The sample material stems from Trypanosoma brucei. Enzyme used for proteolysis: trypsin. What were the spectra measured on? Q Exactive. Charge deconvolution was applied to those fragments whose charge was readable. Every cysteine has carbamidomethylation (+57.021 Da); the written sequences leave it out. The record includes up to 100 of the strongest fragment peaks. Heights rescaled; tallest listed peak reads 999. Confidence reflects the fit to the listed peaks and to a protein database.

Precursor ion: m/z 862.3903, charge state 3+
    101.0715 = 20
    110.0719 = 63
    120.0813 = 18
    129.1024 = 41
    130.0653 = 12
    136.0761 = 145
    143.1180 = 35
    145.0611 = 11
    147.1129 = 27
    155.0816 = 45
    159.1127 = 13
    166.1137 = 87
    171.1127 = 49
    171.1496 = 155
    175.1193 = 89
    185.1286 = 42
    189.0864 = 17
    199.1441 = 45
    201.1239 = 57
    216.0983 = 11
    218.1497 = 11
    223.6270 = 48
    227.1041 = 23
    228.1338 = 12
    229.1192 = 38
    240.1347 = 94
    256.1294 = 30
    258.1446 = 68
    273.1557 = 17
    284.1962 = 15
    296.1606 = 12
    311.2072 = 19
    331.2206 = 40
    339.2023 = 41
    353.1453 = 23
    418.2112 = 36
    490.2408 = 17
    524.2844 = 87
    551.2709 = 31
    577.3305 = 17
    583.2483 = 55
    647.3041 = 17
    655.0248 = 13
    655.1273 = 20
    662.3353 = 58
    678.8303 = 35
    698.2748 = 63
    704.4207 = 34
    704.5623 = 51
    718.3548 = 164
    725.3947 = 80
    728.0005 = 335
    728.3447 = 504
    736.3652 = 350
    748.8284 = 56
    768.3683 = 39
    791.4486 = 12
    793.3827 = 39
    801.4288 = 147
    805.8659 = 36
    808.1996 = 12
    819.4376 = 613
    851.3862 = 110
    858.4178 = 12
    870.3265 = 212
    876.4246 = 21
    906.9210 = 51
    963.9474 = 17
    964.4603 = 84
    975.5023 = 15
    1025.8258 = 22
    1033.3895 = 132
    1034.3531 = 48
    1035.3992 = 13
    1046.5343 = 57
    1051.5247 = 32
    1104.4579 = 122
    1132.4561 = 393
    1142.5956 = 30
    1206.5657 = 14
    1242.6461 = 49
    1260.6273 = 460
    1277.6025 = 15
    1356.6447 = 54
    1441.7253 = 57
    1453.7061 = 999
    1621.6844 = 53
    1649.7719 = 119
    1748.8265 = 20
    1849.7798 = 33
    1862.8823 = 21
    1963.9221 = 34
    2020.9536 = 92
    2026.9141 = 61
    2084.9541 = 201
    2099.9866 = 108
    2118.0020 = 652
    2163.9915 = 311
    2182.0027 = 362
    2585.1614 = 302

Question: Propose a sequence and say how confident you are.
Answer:
  (pyro)-QRAEDDGDYVPPTGHLDPDVYSR	very strong, 99%

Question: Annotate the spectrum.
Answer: Q immonium = 101.0715, H immonium = 110.0719, Y immonium = 136.0761, y1 = 175.1193, int PTG = 256.1294, int PPT = 296.1606, int PPTGH = 490.2408, y4 = 524.2844, y9++ = 551.2709, b5 = 583.2483, y12++ = 678.8303, b6 = 698.2748, y6-H2O = 718.3548, y6 = 736.3652, y14-NH3++ = 768.3683, y7 = 851.3862, y15++ = 858.4178, b8 = 870.3265, y16-H2O++ = 906.9210, y8 = 964.4603, b9 = 1033.3895, a10 = 1104.4579, b10 = 1132.4561, y12 = 1356.6447, y13 = 1453.7061, b15 = 1621.6844, b17 = 1849.7798, parent = 2585.1614